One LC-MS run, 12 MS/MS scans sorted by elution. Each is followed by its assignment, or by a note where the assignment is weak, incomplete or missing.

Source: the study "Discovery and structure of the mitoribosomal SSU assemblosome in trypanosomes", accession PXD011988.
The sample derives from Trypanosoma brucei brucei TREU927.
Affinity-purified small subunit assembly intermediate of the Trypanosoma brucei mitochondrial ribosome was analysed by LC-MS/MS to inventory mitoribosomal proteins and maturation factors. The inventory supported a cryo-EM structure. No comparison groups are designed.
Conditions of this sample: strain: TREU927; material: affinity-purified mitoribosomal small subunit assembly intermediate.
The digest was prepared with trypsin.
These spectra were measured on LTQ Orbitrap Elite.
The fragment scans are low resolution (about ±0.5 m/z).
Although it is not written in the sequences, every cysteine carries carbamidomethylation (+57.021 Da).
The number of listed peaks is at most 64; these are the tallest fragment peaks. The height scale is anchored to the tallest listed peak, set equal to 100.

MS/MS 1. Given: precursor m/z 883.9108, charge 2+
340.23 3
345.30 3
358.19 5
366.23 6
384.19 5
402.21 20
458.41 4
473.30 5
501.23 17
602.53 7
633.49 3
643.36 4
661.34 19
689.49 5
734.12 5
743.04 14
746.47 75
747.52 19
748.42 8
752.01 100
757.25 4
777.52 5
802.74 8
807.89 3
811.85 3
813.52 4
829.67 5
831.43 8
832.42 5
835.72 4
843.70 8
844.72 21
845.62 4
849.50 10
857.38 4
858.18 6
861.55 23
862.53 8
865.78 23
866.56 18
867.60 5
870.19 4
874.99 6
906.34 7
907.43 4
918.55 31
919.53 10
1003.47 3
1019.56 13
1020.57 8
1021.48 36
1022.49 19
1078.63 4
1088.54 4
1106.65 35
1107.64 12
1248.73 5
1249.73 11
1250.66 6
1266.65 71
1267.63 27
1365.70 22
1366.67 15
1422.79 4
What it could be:
1. YTHVCSTGN[+0.9840]GSGSLGLR (confident)
Matched peaks: 752.01 = y15++; 746.47 = y8; 1266.65 = y13; 1021.48 = b9; 1106.65 = y12; 918.55 = y10; 1267.63 = y13 13C; 861.55 = y9; 1365.70 = y14; 402.21 = b3; 661.34 = b5; 747.52 = y8 13C; 1022.49 = b9 13C; 501.23 = b4; 1366.67 = y14 13C; 743.04 = y15-H2O++; 1019.56 = y11; 1107.64 = y12 13C; 919.53 = y10 13C; 849.50 = b7; 862.53 = y9 13C; 802.74 = y16++; 1020.57 = y11 13C; 831.43 = b7-H2O; 906.34 = b8; 602.53 = y6; 874.99 = prec-H2O++; 689.49 = y7; 473.30 = a4; 384.19 = b3-H2O; 1248.73 = y13-H2O; 643.36 = b5-H2O; 1078.63 = b10; 1088.54 = y12-H2O; 1422.79 = b14; 458.41 = y4; 907.43 = b8 13C; 345.30 = y3; 1003.47 = b9-H2O

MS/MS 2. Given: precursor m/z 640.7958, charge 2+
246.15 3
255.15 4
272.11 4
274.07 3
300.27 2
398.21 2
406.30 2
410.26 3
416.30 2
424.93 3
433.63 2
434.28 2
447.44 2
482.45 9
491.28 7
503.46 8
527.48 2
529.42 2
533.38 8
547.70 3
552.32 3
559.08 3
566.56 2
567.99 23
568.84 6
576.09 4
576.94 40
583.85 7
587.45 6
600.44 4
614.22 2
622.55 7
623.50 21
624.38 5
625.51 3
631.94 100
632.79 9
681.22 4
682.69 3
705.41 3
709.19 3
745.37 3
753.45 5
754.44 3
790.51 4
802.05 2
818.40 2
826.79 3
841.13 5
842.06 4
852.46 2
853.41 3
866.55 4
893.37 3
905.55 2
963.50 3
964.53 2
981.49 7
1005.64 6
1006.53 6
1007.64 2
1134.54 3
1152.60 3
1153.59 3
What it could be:
1. WLDVEPDIQK and a calcium ion in place of two protons (+37.947 Da), position not fixed by the fragments (fairly confident)
Matched peaks: 631.94 = prec-H2O++; 482.45 = y8-H2O++; 503.46 = y4; 491.28 = y8++; 981.49 = y8; 1006.53 = b8; 866.55 = y7; 600.44 = y5; 1134.54 = b9; 893.37 = b7; 963.50 = y8-H2O; 300.27 = b2; 1007.64 = b8 13C

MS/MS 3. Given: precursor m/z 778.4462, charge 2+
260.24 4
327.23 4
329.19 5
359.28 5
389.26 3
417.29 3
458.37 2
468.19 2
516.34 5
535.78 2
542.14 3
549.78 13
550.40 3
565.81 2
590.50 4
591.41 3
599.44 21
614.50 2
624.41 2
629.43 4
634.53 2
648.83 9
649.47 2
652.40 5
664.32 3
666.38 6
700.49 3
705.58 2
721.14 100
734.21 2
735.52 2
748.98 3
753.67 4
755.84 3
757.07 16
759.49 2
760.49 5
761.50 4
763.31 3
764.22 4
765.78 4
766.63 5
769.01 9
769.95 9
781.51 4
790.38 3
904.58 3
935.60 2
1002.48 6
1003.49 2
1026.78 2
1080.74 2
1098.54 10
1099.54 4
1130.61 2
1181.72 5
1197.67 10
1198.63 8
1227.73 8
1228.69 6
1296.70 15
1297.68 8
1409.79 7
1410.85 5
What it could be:
1. N[+0.9840]GRPIIEPGYVVIK (confident)
Matched peaks: 721.14 = y13++; 599.44 = b11++; 1296.70 = b12; 549.78 = b10++; 1197.67 = b11; 1098.54 = b10; 648.83 = b12++; 1297.68 = b12 13C; 1227.73 = y11; 1198.63 = b11 13C; 1409.79 = b13; 1228.69 = y11 13C; 329.19 = b3; 652.40 = b6; 1410.85 = b13 13C; 359.28 = y3; 1099.54 = b10 13C; 260.24 = y2; 781.51 = b7; 904.58 = y8; 565.81 = y10++; 1130.61 = y10; 624.41 = a6; 935.60 = b9; 458.37 = y4

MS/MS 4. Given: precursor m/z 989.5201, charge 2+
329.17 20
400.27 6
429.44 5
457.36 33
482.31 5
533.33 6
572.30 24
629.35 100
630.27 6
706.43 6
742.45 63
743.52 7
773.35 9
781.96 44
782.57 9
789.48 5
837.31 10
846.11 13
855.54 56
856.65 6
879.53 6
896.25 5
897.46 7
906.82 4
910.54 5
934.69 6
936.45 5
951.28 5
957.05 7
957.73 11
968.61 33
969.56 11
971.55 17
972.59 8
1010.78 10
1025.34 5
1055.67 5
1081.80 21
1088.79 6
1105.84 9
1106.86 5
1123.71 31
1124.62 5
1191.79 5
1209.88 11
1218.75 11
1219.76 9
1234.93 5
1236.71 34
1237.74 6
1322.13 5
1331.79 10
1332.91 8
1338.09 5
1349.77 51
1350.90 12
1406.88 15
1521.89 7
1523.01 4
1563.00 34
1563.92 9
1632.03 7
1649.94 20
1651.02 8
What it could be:
1. SAEQPQQQLLLLGN[+0.9840]GAPGR (confident)
Matched peaks: 629.35 = y7; 742.45 = y8; 855.54 = y9; 1349.77 = b12; 781.96 = y15++; 1236.71 = b11; 1563.00 = y15; 457.36 = y5; 968.61 = y10; 1123.71 = b10; 572.30 = y6; 1081.80 = y11; 1649.94 = b16; 329.17 = y3; 1406.88 = b13; 846.11 = y16++; 1350.90 = b12 13C; 1218.75 = b11-H2O; 1209.88 = y12; 969.56 = y10 13C; 1331.79 = b12-H2O; 1219.76 = b11-H2O 13C; 1563.92 = y15 13C; 1651.02 = b16 13C; 897.46 = b8; 743.52 = y8 13C; 1521.89 = b14; 1632.03 = b16-H2O; 630.27 = y7 13C; 400.27 = y4; 1237.74 = b11 13C; 879.53 = b8-H2O; 856.65 = y9 13C; 1191.79 = y12-H2O; 910.54 = y17++; 1124.62 = b10 13C; 1523.01 = b14 13C

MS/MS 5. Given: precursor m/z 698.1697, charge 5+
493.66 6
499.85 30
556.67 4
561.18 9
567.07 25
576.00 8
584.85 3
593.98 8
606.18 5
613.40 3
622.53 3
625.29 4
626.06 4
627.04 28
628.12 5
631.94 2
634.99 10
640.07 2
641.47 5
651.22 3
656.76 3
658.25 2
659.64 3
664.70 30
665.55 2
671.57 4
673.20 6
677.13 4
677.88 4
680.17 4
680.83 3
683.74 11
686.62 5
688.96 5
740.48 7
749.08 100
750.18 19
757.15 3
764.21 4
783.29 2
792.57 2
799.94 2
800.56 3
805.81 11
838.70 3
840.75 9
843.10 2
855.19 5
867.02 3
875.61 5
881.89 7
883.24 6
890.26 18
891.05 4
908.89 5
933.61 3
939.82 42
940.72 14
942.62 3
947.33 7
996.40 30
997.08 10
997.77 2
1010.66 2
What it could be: no peptide assigned

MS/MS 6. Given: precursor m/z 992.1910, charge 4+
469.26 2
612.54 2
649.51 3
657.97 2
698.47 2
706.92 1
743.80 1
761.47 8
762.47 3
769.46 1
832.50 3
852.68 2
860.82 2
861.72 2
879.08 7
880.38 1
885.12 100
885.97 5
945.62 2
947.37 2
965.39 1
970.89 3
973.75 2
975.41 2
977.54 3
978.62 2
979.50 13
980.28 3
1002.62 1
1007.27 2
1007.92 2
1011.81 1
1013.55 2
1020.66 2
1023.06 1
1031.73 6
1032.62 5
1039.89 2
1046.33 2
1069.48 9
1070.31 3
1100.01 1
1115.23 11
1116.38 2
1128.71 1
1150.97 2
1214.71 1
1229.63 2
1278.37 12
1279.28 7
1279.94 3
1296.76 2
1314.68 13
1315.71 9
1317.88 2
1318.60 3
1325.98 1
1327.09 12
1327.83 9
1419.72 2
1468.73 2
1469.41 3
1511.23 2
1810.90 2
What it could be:
1. FHDLVSNSMPWPPGTAPVSCEEMMLQGLAPGTCGGGR and a sodium ion in place of a proton (+21.982 Da), position not fixed by the fragments (tentative)
Matched peaks: 1314.68 = b11; 1278.37 = y25++; 1115.23 = y21++; 1315.71 = b11 13C; 761.47 = y8; 1031.73 = b9; 1032.62 = b9 13C; 762.47 = y8 13C; 832.50 = y9; 1150.97 = y22++; 1419.72 = y27++; 1511.23 = b27++

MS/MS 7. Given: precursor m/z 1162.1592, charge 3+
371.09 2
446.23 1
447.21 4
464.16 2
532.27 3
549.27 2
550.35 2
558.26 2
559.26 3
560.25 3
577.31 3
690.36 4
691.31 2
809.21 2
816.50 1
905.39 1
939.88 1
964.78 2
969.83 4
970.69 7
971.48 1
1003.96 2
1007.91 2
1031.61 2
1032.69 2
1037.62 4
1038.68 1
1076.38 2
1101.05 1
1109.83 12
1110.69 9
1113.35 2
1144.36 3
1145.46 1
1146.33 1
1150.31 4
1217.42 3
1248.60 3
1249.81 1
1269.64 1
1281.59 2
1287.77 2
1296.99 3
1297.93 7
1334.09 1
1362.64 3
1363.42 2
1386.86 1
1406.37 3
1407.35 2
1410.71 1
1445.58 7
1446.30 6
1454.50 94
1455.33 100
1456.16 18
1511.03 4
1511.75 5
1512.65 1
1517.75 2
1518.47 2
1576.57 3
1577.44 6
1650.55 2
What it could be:
1. QGFMIPSMCVDGPWTCVWCHEQN[+0.9840]TGWGSR (leaning)
2. QGFMIPSMCVDGPWTCVWCHEQ[+0.9840]NTGWGSR (doubtful)
Matched peaks (best match): 1454.50 = y24++; 1109.83 = y18++; 1445.58 = y24-H2O++; 447.21 = b4-NH3; 1511.03 = y25++; 1296.99 = y21++; 559.26 = b5-H2O; 577.31 = b5; 1406.37 = y23++; 1248.60 = b11-H2O; 1362.64 = y22++; 1576.57 = y26++; 1007.91 = y25+++; 549.27 = a5

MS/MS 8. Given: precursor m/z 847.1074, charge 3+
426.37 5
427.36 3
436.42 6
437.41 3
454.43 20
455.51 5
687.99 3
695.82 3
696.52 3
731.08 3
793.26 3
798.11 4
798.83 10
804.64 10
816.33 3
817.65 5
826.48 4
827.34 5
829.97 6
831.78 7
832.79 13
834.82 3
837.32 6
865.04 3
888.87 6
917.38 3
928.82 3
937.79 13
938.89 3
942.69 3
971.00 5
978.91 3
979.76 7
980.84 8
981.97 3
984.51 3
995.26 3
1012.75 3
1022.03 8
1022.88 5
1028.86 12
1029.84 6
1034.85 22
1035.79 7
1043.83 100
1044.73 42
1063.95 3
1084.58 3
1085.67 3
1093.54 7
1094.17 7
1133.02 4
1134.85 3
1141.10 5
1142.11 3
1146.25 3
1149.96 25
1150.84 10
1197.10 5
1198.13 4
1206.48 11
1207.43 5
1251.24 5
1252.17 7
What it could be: unknown

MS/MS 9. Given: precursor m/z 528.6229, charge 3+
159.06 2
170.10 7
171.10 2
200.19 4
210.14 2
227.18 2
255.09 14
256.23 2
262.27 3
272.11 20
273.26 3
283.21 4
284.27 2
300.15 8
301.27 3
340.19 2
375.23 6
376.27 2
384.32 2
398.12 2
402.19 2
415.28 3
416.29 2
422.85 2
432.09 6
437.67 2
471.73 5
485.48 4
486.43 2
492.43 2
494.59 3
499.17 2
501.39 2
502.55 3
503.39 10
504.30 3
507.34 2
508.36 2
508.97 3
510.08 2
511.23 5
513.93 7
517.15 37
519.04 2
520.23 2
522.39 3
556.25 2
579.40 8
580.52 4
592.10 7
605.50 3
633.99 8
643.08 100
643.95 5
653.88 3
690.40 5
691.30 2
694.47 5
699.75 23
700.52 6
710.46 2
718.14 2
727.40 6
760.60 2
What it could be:
1. WLTQLLLDGFISR, carrying a sodium ion in place of a proton (+21.982 Da) at an undetermined site (fairly confident)
Matched peaks: 643.08 = y11++; 699.75 = y12++; 272.11 = a2; 503.39 = b8++; 579.40 = y5; 300.15 = b2; 375.23 = y3; 511.23 = b4-H2O; 471.73 = y8++; 580.52 = y5 13C; 522.39 = y4; 415.28 = y7++; 376.27 = y3 13C

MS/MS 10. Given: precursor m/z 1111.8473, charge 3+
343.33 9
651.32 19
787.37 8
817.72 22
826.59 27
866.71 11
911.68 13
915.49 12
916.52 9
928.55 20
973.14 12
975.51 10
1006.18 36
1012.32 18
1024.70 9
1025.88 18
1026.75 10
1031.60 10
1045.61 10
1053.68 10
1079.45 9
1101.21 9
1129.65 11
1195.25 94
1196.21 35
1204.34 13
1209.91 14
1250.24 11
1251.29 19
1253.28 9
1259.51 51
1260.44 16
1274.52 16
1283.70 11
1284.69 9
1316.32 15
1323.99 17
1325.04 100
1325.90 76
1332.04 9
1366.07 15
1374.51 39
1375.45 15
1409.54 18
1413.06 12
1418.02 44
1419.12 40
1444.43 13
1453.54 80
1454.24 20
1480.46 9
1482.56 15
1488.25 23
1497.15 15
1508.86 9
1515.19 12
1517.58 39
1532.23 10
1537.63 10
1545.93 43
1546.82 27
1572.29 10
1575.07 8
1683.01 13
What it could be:
1. WNQASVMQPETLLDLSQAGFYEGAANMVPK with a potassium ion in place of a proton (+37.956 Da); the site is not settled (fairly confident)
Matched peaks: 1325.04 = y24++; 1195.25 = y22++; 1453.54 = y27++; 1259.51 = y23++; 1418.02 = y26++; 1545.93 = b28++; 1374.51 = y25++; 1517.58 = y28++; 1025.88 = b18++; 1012.32 = y19++; 1274.52 = b22++; 1482.56 = y14; 1209.91 = b21++; 1683.01 = y16; 1283.70 = y12; 1250.24 = y23-H2O++; 1045.61 = b19-H2O++; 1284.69 = y12 13C; 1079.45 = y10; 343.33 = y3; 787.37 = y8

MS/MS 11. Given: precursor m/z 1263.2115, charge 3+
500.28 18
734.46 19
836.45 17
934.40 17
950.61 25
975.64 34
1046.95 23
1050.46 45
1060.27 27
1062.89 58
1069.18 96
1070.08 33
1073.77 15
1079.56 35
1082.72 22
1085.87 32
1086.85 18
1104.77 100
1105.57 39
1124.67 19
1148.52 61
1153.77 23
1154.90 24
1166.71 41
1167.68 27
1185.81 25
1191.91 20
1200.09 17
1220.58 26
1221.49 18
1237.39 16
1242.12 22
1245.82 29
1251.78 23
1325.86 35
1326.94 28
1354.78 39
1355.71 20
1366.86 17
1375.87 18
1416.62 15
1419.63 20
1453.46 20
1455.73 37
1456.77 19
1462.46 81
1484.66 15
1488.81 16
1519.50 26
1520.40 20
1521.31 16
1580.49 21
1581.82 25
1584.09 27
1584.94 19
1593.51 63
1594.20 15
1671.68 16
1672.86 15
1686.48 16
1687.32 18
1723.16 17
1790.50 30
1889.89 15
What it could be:
1. ESEAGEFDSSVTELVAPLSCWTSTSESEFSPVER, carrying a potassium ion in place of a proton (+37.956 Da) at an undetermined site (tentative)
Matched peaks: 1462.46 = y26++; 1593.51 = y28++; 1050.46 = y18++; 1166.71 = y10; 1354.78 = y12; 1455.73 = y13; 1079.56 = y9; 1325.86 = y23++; 1085.87 = y19++; 1167.68 = y10 13C; 950.61 = y8 or b18++; 1191.91 = y21++; 1355.71 = y12 13C; 1419.63 = b26++; 734.46 = y6; 1456.77 = y13 13C; 500.28 = y4; 934.40 = b9-H2O; 1686.48 = y30++; 1671.68 = b16-H2O; 1672.86 = b16-H2O 13C

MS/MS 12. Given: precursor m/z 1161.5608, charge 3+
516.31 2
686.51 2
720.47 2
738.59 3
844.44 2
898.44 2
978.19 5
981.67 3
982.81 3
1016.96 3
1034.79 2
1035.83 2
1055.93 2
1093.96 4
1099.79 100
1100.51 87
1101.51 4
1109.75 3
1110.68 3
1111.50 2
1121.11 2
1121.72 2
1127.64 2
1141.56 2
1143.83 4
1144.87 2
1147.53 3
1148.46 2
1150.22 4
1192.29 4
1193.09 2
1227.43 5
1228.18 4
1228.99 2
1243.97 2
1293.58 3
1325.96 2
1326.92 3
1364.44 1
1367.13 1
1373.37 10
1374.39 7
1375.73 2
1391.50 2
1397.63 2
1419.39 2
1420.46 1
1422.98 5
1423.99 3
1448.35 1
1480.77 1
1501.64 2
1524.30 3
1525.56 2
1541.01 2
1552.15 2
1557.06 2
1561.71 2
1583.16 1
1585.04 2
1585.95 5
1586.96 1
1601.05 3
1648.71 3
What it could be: unknown